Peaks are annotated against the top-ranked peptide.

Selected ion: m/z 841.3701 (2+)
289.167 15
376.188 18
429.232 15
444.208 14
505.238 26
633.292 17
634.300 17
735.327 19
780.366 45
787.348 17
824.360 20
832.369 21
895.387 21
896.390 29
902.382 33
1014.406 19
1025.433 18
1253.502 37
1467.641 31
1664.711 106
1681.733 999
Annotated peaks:
ion	m/z
y2 +NR	289.167
y3 +S	376.188
y4 +E	505.238
y5 +Q	633.292
y6 +F	780.366
y7 +D	895.387
y10 +DNE	1253.502
y11 +K[hydroxyisobutyryl]	1467.641
b3 +VDK[hydroxyisobutyryl]	429.232
b6 +DNE	787.348
b7 +D	902.382
p-H2O++	832.369
p	1681.733
ID: VDK[hydroxyisobutyryl]DNEDFQESNR
Confidence: highly likely
Chemical formula: C68H104N20O30
Mass error: +1.7 ppm
Matched intensity: 84%
Bond coverage: 8 of 12
Organism: Mus musculus
Order taken from the database: V1-D2, D4-E6, N12-R13

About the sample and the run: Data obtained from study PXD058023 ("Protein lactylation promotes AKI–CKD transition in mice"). The material is from Mus musculus. Conditions of this sample: material: kidney. Proteins were proteolysed with trypsin. Data acquired on timsTOF Pro. Peaks come from MaxQuant's processed lists, in which most multiply charged fragments are given as 1+.